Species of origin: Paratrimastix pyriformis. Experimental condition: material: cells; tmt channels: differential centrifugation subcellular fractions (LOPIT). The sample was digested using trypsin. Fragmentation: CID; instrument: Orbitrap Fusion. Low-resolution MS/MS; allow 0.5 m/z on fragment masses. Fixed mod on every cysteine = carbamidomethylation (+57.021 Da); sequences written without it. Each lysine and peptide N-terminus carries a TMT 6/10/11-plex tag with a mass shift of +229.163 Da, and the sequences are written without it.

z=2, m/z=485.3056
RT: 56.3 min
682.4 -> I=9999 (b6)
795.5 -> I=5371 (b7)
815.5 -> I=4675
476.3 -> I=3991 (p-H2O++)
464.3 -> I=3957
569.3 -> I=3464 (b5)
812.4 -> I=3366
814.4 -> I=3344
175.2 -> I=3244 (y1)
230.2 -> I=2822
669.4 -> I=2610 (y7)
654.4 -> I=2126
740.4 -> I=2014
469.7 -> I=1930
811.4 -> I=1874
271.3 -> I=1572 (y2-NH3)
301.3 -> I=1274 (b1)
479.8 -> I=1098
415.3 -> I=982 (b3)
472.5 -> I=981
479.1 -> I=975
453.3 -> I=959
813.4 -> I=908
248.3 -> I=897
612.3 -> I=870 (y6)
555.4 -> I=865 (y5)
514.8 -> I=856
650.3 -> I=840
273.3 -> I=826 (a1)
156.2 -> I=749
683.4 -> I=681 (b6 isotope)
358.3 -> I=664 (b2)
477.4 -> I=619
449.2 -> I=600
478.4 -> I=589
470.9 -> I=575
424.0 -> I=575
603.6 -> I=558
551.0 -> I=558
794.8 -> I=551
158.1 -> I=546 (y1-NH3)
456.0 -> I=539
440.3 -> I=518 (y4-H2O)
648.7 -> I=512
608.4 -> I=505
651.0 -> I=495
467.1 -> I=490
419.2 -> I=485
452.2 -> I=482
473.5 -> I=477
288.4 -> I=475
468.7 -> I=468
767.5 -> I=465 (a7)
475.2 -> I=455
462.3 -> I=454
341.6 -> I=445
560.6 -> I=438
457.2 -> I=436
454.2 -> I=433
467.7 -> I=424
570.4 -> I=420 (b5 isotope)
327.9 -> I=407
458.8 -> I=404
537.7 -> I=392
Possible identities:
1. AGGPGIIR, probability 99%
Monoisotopic mass: 968.5970 Da
Error: -0.4 ppm
Explained intensity: 44%
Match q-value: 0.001
Source protein: WWE domain-containing protein (PAPYR_10033, A0ABQ8UAN2)
Protein positions: 344-351